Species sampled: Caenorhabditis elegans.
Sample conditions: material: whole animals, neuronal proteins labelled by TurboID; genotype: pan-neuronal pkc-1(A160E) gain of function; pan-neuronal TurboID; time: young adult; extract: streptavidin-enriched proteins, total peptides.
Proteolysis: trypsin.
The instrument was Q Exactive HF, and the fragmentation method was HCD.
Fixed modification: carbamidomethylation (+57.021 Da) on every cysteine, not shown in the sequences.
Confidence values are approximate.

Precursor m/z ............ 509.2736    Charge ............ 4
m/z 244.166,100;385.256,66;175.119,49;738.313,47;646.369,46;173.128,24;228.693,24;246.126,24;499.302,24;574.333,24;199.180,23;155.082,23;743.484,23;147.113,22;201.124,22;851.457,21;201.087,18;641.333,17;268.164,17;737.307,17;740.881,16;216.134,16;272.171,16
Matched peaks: {"175.119": "y1", "216.134": "b2", "268.164": "int(GIP)", "385.256": "y3", "499.302": "y4", "641.333": "y11^2", "646.369": "y5", "740.881": "y14^2"}
Peptide call: SKAGIPGAAGPHCAIFNPLR
Confidence in the match: probable
PTMs: only the fixed ones; Elemental formula: C90H144N28O24S; Calculated monoisotopic mass: 2033.0629 Da; Error: +1.2 ppm; Intensity explained: 37%; Bond coverage: 7 of 19; Organism: Caenorhabditis elegans; Observed mass: 2033.065 Da; Order not fixed by the main ion series: S1-K2, A3-P6, G7-A9, G10-I15, P18-L19